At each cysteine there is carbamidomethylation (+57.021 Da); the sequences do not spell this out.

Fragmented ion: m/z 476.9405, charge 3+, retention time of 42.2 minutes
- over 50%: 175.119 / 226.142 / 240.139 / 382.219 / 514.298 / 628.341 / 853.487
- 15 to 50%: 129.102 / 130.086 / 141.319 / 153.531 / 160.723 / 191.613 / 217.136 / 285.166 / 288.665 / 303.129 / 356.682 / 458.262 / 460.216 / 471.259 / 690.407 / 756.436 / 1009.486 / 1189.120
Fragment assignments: y1 +R = 175.119, y4 +PLE = 514.298, y5 +N = 628.341, y6 +K = 756.436, y7 +P = 853.487, b2 +QR = 285.166, b3 +P = 382.219, b3++ = 191.613, b4++ +P = 240.139, b5++ +P = 288.665, b8++ +PKN = 458.262, precursor-NH3+++ = 471.259
Putative peptide: QRPPPPKNPLER - confident, 99%
PTMs: none; Molecular formula: C63H105N21O17; Theoretical neutral mass: 1427.7997 Da; Error: -0.0 ppm; Bonds covered: 8 of 11; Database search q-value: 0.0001; Order not fixed by the main ion series: Q1-R2, P9-E11

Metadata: Species listed for the study: Leishmania tarentolae and Trypanosoma cruzi cruzi. Protein cleavage by trypsin. Instrument | Q Exactive.